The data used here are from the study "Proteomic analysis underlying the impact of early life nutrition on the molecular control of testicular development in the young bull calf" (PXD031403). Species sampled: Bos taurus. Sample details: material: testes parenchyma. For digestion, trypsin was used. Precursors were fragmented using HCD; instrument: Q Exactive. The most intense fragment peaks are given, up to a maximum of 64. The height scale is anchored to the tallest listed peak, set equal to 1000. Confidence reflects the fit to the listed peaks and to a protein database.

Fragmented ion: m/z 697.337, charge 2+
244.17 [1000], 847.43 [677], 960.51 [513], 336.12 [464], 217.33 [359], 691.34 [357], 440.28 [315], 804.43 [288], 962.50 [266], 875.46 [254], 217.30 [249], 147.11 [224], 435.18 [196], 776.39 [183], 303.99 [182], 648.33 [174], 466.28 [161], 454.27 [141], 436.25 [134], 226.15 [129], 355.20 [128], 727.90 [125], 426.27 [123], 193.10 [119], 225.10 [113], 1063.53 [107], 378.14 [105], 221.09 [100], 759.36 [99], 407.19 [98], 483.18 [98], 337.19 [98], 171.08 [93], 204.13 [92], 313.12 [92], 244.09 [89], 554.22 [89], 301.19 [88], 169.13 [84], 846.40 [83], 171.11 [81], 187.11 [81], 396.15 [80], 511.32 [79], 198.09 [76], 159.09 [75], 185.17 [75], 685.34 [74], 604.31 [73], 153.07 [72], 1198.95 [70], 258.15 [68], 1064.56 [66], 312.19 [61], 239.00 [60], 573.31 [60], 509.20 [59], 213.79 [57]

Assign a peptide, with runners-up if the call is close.
EGGSTSALSC[Carbamidomethyl]SLPK
Match confidence: 99%
Could also be: -

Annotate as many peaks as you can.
{"147.11": "y_1", "244.17": "y_2", "604.31": "y_5", "691.34": "y_6", "804.43": "y_7", "875.46": "y_8", "962.50": "y_9", "1063.53": "y_10", "244.09": "b_3", "226.15": "y_2-H2O", "426.27": "y_4-H2O", "313.12": "b_4-H2O"}
Further peaks fit a co-eluting peptide: GYDVIAQAQSGTGK [z=2] - y_2 204.13, b_2 221.09, b_3 336.12, b_4 435.18, y_7 648.33, y_8 776.39, y_9 847.43, y_10 960.51